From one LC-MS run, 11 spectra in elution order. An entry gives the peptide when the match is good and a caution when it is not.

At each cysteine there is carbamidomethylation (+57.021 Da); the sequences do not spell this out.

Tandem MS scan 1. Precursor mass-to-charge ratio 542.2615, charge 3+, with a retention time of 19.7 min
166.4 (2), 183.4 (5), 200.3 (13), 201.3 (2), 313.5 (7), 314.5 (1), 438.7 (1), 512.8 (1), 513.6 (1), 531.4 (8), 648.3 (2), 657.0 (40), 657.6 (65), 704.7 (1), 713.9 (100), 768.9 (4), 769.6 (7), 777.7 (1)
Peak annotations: {"y11++": 657.0, "b2": 200.3}
What it could be: {"AQIPETTSDYDKEK": "tentative, 60%"}

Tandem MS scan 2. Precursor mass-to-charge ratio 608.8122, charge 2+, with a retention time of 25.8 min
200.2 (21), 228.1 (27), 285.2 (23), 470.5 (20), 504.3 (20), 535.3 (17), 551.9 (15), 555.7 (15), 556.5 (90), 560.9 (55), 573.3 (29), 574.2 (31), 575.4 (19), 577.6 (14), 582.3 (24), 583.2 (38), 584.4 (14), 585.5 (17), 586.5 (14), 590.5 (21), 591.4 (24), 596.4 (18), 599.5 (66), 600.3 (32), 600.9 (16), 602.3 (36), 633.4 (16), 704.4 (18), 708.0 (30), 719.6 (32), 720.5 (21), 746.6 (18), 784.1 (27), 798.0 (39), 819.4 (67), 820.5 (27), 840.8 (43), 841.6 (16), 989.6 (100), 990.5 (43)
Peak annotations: {"y9": 989.6, "y7": 819.4, "parent-H2O++": 599.5, "y9 iso1": 990.5, "b2": 228.1, "y7 iso1": 820.5, "b3": 285.2, "a2": 200.2, "y4": 504.3, "y6": 704.4, "y10++": 551.9}
What it could be: {"NLGLDEAEISR": "firm, 99%"}
Mods: none

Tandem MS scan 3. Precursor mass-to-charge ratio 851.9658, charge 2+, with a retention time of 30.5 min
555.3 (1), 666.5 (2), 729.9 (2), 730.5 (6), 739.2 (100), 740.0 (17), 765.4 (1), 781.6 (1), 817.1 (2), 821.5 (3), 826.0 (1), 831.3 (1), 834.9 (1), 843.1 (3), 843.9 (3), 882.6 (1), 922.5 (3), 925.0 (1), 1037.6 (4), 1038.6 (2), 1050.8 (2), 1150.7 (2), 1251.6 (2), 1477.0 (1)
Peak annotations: {"y13++": 739.2, "y9": 1037.6, "y8": 922.5, "parent-H2O++": 843.1, "y7": 821.5, "b6": 666.5, "y13-H2O++": 729.9, "y9 iso1": 1038.6, "b8": 882.6}
What it could be: {"LIPQTIDTPDYSVLK": "tentative, 45%", "LIPQTLDTPDYSVLK": "tentative, 45%"}
The I/L forms fit the peaks equally well.

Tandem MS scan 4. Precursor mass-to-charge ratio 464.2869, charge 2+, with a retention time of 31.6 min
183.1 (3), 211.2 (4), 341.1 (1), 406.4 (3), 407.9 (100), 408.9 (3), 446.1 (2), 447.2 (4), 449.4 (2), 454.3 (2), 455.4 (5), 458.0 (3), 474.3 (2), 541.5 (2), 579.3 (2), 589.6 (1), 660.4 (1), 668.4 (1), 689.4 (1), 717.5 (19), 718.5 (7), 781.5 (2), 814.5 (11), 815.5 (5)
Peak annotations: {"y7++": 407.9, "y6": 717.5, "y7": 814.5, "y6 iso1": 718.5, "y7 iso1": 815.5, "parent-H2O++": 455.4, "b2": 211.2, "a2": 183.1, "y4": 474.3, "b7": 781.5, "b6": 668.4}
What it could be: {"LPGWTLLK": "firm, 99%"}
Mods: none

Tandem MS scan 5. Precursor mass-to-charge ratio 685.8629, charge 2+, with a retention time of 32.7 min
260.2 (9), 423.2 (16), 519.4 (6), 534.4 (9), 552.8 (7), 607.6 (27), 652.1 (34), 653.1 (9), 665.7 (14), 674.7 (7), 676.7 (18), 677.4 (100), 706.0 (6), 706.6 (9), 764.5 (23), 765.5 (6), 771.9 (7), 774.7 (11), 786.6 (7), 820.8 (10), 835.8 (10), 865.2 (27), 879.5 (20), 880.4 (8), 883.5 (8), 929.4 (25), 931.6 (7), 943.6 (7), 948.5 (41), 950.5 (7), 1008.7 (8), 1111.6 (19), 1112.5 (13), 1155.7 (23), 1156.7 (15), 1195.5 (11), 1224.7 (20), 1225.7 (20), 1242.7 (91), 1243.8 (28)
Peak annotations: {"parent-H2O++": 677.4, "y10": 1242.7, "b8": 948.5, "y10 iso1": 1243.8, "y6": 764.5, "y9": 1155.7, "y7": 879.5, "y10-NH3": 1225.7, "b10": 1224.7, "b9": 1111.6, "y3": 423.2, "y9 iso1": 1156.7, "b9 iso1": 1112.5, "y4-H2O": 534.4, "y2": 260.2, "y7 iso1": 880.4, "y8": 1008.7, "b8-NH3": 931.6, "y6 iso1": 765.5}
What it could be: {"KSFEDVLEYLK": "firm, 99%"}
Mods: none

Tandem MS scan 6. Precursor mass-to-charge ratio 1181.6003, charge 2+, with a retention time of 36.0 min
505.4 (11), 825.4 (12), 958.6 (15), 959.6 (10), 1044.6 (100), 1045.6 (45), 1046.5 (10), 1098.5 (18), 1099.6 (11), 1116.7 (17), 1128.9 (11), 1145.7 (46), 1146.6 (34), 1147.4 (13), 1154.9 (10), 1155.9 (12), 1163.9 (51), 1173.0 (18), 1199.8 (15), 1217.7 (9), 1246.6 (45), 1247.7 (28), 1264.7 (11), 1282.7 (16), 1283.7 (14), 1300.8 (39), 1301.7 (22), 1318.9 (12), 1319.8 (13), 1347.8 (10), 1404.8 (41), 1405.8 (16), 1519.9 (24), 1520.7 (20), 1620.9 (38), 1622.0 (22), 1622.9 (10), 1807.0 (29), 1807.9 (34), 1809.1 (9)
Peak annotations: {"y10": 1044.6, "y11": 1145.7, "y12": 1246.6, "y10 iso1": 1045.6, "y14": 1404.8, "b12-H2O": 1300.8, "y16": 1620.9, "y11 iso1": 1146.6, "y17 iso1": 1807.9, "y17": 1807.0, "y12 iso1": 1247.7, "y15": 1519.9, "y16 iso1": 1622.0, "b12-H2O iso1": 1301.7, "y15 iso1": 1520.7, "parent-H2O++": 1173.0, "b10-H2O": 1098.5, "b10": 1116.7, "y14 iso1": 1405.8, "b11-H2O": 1199.8, "b8": 958.6, "b7-H2O": 825.4, "b10-H2O iso1": 1099.6, "y5": 505.4, "y13": 1347.8, "b8 iso1": 959.6, "b11": 1217.7}
What it could be: {"LTLEVWTDGTTTPEEALSLSAK": "good, 90%"}
Mods: none

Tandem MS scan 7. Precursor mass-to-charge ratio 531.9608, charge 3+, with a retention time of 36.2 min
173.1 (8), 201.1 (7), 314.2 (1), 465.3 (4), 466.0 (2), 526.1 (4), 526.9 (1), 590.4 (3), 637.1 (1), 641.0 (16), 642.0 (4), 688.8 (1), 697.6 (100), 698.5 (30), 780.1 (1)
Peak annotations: {"y11++": 697.6, "y10++": 641.0, "a2": 173.1, "b2": 201.1, "y11+++": 465.3, "y9++": 590.4, "b3": 314.2}
What it could be: {"SIITQMLLDEFKR": "good, 90%"}
Mods: none

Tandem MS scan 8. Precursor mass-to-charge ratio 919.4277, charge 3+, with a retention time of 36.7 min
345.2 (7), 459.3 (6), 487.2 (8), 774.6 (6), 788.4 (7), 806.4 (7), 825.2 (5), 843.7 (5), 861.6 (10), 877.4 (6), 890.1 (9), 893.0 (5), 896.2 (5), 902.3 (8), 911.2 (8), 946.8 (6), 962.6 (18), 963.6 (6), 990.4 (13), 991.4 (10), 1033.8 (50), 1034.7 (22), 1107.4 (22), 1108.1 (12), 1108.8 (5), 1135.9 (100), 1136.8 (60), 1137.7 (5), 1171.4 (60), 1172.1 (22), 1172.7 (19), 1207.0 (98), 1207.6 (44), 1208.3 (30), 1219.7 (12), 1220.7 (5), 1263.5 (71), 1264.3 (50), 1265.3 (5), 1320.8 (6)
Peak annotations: {"y20++": 1135.9, "y22++": 1207.0, "y23++": 1263.5, "y21++": 1171.4, "y18++": 1033.8, "y19++": 1107.4, "y17++": 990.4, "y15++": 890.1, "b5": 487.2, "b3": 345.2, "y7-NH3": 877.4, "y16++": 946.8, "a5": 459.3}
What it could be: {"ACIAAGFSSIMFDGSHLPFDENIEK": "good, 90%"}
Mods: only the fixed ones

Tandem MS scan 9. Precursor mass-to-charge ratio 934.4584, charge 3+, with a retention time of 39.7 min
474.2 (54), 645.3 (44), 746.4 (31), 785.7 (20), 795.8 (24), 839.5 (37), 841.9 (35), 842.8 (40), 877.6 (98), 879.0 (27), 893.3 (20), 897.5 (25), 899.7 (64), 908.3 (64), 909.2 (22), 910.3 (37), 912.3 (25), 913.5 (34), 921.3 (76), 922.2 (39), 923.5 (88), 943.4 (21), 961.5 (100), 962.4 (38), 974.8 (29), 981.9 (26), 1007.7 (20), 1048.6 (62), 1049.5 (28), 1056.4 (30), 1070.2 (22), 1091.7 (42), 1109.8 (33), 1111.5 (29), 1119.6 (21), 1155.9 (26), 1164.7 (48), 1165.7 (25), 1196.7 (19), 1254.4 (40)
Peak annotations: {"y9": 961.5, "b19++": 877.6, "b20++": 921.3, "y10": 1048.6, "y4": 474.2, "b7": 645.3, "y9 iso1": 962.4, "b18++": 841.9, "b8": 746.4, "y10 iso1": 1049.5, "y22-H2O++": 1070.2, "y9-H2O": 943.4, "y11": 1119.6, "b17++": 785.7}
What it could be: {"CAGGEAVTPTGAAILAELASPADGFPAMR": "tentative, 60%"}

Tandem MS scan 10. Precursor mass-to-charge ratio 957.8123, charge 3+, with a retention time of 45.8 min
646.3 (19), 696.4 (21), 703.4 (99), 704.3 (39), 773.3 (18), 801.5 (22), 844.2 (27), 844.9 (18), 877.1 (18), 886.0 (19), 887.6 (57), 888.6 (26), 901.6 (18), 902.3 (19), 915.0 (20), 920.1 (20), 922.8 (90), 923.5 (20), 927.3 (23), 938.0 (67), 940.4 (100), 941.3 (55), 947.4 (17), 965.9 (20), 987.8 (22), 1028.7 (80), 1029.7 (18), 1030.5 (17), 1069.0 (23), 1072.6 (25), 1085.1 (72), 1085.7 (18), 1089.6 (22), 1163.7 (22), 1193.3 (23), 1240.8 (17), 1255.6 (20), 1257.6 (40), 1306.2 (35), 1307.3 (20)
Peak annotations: {"y7": 703.4, "b19++": 1028.7, "b20++": 1085.1, "y9": 887.6, "y7 iso1": 704.3, "b15++": 844.2, "y9 iso1": 888.6, "b11": 1255.6, "y6": 646.3}
What it could be: {"LNPQEISNEMVCSIANLAALGVDGIDK": "tentative, 60%"}

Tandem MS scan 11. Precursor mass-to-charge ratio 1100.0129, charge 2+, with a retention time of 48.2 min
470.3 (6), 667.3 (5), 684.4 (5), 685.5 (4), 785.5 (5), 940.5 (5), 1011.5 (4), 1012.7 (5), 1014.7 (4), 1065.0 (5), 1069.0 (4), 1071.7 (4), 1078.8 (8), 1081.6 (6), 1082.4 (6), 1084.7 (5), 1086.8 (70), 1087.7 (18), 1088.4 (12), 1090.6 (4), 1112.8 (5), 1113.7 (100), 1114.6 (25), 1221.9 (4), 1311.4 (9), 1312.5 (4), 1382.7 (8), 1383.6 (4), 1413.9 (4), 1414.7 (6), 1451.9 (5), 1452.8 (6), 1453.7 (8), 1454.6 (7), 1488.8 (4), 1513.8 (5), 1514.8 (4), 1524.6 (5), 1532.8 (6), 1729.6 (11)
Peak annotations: {"y11": 1311.4, "y12": 1382.7, "y13": 1453.7, "y13 iso1": 1454.6, "b15": 1532.8, "y5": 667.3, "y14": 1524.6, "y7": 940.5, "y11 iso1": 1312.5, "y8": 1011.5, "y12 iso1": 1383.6}
What it could be: {"IGYLDLAAANDAACICLCSK": "good, 90%"}
Mods: only the fixed ones

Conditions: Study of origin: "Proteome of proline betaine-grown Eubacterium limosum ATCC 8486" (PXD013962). This sample is of Eubacterium limosum origin. Conditions of this sample: strain: ATCC 8486; material: cells; medium: defined medium with 50 mM proline betaine; treatment: growth substrate proline betaine. Peptides were generated by digestion with trypsin. Acquisition instrument: Orbitrap Fusion. MS2 resolution: low (0.5 m/z tolerance).